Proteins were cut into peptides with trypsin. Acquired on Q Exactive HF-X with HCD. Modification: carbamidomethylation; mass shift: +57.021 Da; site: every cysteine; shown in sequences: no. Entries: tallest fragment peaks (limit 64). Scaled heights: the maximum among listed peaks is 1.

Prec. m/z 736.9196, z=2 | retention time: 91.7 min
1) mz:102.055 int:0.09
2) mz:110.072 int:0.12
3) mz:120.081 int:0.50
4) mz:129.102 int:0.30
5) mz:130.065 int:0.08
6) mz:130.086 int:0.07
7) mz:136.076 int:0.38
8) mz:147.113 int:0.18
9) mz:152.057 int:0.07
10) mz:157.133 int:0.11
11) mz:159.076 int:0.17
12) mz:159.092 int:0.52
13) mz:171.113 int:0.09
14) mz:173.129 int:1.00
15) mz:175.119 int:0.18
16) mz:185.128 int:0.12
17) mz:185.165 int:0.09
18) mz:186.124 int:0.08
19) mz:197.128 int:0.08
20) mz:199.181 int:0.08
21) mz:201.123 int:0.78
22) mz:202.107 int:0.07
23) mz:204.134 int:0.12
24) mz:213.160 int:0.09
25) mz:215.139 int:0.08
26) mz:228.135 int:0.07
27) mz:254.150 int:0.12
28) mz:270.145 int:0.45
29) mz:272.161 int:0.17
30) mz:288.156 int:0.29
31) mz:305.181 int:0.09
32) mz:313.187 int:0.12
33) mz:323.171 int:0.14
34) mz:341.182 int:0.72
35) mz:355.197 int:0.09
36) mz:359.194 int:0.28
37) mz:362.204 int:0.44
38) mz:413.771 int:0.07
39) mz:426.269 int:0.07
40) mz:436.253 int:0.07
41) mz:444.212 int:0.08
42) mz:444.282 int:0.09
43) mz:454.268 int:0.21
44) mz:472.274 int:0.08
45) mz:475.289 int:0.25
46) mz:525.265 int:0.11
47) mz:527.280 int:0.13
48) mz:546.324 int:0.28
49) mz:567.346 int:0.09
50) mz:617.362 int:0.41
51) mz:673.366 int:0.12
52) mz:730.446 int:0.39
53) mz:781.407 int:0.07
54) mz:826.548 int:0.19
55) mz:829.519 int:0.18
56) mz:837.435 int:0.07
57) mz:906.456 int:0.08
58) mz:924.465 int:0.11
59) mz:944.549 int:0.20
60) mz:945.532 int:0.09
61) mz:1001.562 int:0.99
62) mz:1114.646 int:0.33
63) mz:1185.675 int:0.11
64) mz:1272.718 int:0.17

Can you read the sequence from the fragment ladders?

With m/z 736.9196 and charge 2+, the precursor has a neutral mass of 1471.825 Da.

y ladder, read from the C-terminal end, beginning with water plus a proton (19.018):
y1 147.113: +128.095 = K
y2 204.134: +57.021 = G
y3 305.181: +101.047 = T
y4 362.204: +57.023 = G
y5 475.289: +113.085 = L/I
y6 546.324: +71.035 = A
y7 617.362: +71.038 = A
y8 730.446: +113.084 = L/I
y9 829.519: +99.073 = V
y10 944.549: +115.030 = D
y11 1001.562: +57.013 = G
y12 1114.646: +113.084 = L/I
y13 1185.675: +71.029 = A
y14 1272.718: +87.043 = S
From the end of the y ladder to the whole peptide (MH+): 200.11 = tentatively L/I + S, or T + V, order unknown

b ions, from the N-terminus, starting at a proton (1.007):
b2 201.123: +200.116 = tentatively L/I + S, or T + V, order unknown
b3 288.156: +87.033 = S
b4 359.194: +71.038 = A
b5 472.274: +113.080 = L/I

Together the steps give [200.116]SALGDVLAALGTGK, with each open stretch written as its mass. Each L may be isoleucine.

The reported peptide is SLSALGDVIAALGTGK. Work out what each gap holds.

SL accounts for the 200.116 gap (calc. 200.116).
Total: 1471.825 Da calculated, 1471.825 Da from the precursor.

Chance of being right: 0.99
Interpreted peaks: a2 = 173.129, y11 = 1001.562, b2 = 201.123, b4-H2O = 341.182, b3-H2O = 270.145, y4 = 362.204, y7 = 617.362, y8 = 730.446, y12 = 1114.646, y1-H2O = 129.102, b3 = 288.156, y6 = 546.324, b4 = 359.194, y5 = 475.289, b5-H2O = 454.268, y10 = 944.549, y9 = 829.519, y1 = 147.113, internal-LSA = 272.161, y14 = 1272.718, internal-SA = 159.076, internal-LSA-H2O = 254.150, internal-AL = 185.128, internal-AALG = 313.187, y2 = 204.134, y13 = 1185.675, internal-AL-CO = 157.133, a5 = 444.282, internal-VI = 213.160, internal-VI-CO = 185.165, internal-LG = 171.113, y3 = 305.181, b5 = 472.274, y2-H2O = 186.124, y1-NH3 = 130.086